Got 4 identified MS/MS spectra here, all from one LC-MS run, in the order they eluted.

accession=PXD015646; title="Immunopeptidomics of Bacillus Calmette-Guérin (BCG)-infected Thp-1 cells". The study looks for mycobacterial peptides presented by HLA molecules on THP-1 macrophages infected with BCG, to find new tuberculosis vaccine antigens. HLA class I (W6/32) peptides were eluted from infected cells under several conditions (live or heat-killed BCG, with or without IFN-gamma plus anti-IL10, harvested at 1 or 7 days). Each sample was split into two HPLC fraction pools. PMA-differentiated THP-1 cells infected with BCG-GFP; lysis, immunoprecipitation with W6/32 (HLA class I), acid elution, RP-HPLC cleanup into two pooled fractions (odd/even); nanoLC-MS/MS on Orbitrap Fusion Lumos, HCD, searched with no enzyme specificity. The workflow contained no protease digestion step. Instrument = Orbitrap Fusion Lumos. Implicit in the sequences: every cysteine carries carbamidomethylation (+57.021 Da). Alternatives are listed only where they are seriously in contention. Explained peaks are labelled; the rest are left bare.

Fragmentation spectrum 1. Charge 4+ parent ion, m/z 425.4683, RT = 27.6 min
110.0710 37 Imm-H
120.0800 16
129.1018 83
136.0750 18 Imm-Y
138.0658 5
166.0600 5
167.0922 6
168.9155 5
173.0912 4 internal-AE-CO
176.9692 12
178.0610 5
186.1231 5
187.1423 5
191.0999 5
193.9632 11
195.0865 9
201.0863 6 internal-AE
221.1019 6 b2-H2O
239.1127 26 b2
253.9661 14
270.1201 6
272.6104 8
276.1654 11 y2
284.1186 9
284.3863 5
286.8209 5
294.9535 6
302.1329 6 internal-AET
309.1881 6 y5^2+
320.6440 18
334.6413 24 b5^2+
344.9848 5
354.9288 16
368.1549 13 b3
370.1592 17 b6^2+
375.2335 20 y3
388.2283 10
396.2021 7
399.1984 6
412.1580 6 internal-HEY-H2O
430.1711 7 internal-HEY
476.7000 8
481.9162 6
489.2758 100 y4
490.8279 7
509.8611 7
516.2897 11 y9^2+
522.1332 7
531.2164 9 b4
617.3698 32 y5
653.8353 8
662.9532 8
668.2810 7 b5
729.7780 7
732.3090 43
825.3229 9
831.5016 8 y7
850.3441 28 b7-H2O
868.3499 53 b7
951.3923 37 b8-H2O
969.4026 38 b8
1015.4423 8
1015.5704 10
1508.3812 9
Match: THEYHAETIKNVRT
Est. probability: 0.99
Protein: Pyruvate kinase PKM (PKM, P14618)

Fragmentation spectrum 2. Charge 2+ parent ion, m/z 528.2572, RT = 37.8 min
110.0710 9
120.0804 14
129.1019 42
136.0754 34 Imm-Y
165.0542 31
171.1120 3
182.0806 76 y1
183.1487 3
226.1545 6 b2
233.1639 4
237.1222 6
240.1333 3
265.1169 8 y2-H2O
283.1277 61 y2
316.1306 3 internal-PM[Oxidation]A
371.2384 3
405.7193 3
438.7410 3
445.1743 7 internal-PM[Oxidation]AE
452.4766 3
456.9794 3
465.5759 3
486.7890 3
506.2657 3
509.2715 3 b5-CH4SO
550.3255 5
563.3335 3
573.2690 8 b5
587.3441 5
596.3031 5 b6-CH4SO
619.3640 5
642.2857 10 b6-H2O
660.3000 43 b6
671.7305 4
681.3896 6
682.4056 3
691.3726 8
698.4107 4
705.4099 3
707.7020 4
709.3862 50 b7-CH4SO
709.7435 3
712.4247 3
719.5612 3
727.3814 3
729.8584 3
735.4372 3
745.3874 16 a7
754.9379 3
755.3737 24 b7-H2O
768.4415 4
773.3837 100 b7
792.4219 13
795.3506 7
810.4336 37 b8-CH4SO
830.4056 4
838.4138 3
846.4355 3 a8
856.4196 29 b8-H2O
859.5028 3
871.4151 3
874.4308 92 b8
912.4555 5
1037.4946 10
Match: KPM[Oxidation]AESITY
Est. probability: 0.99
Protein: Leukocyte-associated immunoglobulin-like receptor 1 (LAIR1, Q6GTX8)

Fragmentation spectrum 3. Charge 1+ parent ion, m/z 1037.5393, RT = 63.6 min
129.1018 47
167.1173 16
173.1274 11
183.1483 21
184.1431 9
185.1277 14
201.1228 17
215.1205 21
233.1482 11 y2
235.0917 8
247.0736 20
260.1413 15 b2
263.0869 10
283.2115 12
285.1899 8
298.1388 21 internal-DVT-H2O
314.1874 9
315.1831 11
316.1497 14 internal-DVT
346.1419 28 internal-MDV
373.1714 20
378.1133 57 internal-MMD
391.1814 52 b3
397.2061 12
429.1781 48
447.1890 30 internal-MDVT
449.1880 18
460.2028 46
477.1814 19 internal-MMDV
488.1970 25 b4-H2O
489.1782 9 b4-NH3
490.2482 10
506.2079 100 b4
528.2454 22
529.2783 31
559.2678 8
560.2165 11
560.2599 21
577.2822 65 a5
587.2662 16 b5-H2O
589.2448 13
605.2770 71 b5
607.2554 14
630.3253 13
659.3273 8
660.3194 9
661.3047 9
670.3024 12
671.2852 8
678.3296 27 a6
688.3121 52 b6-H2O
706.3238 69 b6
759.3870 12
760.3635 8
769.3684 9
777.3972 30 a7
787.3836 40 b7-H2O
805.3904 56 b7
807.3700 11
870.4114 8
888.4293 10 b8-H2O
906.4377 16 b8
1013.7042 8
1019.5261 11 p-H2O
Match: KMMDVTVTI
Est. probability: 0.99

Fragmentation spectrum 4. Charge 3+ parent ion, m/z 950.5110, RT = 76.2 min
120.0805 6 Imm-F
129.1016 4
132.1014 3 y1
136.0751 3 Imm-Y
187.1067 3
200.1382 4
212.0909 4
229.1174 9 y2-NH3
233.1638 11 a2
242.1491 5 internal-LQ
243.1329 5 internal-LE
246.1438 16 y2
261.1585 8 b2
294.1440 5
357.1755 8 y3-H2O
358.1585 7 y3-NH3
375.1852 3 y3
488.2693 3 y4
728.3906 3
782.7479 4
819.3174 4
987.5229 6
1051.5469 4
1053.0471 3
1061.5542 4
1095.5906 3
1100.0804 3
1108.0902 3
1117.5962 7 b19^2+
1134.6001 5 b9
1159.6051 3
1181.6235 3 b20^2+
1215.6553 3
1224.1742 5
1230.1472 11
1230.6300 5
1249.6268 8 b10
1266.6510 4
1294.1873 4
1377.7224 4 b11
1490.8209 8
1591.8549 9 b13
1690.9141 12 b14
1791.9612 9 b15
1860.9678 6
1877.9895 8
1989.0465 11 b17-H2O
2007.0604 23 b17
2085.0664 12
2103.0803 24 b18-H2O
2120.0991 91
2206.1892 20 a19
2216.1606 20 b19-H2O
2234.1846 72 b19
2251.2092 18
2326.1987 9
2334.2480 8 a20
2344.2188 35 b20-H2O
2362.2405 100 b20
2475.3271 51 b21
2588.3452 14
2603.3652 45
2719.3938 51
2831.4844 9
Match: FLYQQQGRLDKLTVTSQNLQLENL
Est. probability: 0.99
Protein: HLA class II histocompatibility antigen gamma chain (CD74, P04233)